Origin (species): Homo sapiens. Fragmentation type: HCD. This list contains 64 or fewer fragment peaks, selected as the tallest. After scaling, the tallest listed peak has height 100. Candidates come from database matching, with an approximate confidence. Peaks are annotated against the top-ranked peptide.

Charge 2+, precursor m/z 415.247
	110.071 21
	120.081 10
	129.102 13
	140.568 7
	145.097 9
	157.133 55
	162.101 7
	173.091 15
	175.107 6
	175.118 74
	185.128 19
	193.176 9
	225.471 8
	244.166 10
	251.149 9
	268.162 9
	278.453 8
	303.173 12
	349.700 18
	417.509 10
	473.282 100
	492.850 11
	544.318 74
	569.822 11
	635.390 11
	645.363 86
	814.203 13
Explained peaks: 175.118 -> y1+ +R, 303.173 -> y2+ +Q, 473.282 -> y4+ +GL, 544.318 -> y5+ +A, 645.363 -> y6+ +T, 185.128 -> b2+ +LA, 349.700 -> y7-H2O++, 268.162 -> b3-H2O+, 157.133 -> a2+, 145.097 -> int. AT-CO, 173.091 -> int. AT
Rank 1: LATAGLQR
Conf.: 99%
PTMs: none | Molecular formula: C35H64N12O11 | Bonds covered: 5 of 7 | Source protein: Porphobilinogen deaminase (HMBS, P08397) | Organism: Homo sapiens | Order not fixed by the main ion series: L1-A2, G5-L6